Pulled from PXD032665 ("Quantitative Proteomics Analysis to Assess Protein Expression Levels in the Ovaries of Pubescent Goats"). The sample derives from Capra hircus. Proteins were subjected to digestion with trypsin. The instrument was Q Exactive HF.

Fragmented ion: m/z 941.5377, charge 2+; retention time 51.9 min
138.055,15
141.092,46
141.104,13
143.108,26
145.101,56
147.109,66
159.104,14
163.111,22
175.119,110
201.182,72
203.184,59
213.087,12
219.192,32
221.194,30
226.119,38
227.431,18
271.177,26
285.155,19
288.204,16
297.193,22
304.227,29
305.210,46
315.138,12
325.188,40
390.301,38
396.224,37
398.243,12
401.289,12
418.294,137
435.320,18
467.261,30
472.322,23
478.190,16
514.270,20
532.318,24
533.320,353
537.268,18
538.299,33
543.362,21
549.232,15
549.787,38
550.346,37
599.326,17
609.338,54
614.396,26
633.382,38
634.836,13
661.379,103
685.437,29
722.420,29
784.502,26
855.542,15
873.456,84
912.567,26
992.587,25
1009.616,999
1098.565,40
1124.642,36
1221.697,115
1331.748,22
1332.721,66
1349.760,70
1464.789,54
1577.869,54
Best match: (itraq8)-LDQPDPGAVAAAAILR
Probability: 0.99
PTMs: an iTRAQ 8-plex tag on the N-terminus
Formula: C76[13C]7H140N23[15N]O25
Error: -1.0 ppm
Explained intensity: 75%
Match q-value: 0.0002
Neutral mass: 1881.061 Da
Peak labels:
y1 +R 175.119
y2 +L 288.204
y3 +I 401.289
y4 +A 472.322
y5 +A 543.362
y6 +A 614.396
y7 +A 685.437
y8 +V 784.502
y9 +A 855.542
y10 +G 912.567
y11 +P 1009.616
y12 +D 1124.642
y13 +P 1221.697
y14 +Q 1349.760
y15 +D 1464.789
b1 +(itraq8)-L 418.294
b2 +D 533.320
b3 +Q 661.379
b5 +PD 873.456
b8 +PGA 1098.565
y2-NH3 271.177
y11-NH3 992.587
y14-H2O 1331.748
y14-NH3 1332.721
b14-NH3 1577.869
a1 390.301
a3 633.382
internal-PD 213.087
internal-QP 226.119
internal-AAAA 285.155
internal-PGAV 325.188
internal-PGAVA 396.224
internal-PGAVAA 467.261
internal-PDPGAV 537.268